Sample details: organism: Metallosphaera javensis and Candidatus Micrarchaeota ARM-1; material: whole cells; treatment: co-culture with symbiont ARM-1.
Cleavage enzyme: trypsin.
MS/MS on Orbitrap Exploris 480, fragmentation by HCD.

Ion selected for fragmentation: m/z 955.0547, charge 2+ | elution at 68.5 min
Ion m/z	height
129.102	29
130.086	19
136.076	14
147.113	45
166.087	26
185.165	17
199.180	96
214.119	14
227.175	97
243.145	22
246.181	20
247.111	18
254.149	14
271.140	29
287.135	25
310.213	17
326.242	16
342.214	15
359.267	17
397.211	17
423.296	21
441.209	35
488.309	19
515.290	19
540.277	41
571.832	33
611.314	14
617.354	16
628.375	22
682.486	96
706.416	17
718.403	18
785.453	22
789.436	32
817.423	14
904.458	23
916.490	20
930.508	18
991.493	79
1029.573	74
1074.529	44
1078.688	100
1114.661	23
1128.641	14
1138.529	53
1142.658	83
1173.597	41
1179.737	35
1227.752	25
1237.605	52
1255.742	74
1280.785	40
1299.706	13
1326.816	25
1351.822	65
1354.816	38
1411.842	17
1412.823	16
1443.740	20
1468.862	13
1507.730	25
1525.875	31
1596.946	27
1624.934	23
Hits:
1. ASQATVATTPEGIPVIILK (prob. 90%)
Modifications: none; Share of listed intensity explained: 29%; Backbone bonds with an ion: 7 of 18; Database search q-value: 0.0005; Residues whose order the peaks leave open: A1-Q3, A4-V6, P10-I13, P14-L18
Peak assignments: [(129.102, "y1-H2O"), (130.086, "y1-NH3"), (147.113, "y1"), (287.135, "b3"), (310.213, "IPV internal"), (326.242, "VII internal"), (397.211, "PEGI internal"), (423.296, "IPVI internal"), (441.209, "b5-H2O"), (540.277, "b6-H2O"), (611.314, "b7-H2O"), (682.486, "y6"), (1078.688, "y10"), (1179.737, "y11"), (1280.785, "y12"), (1351.822, "y13")]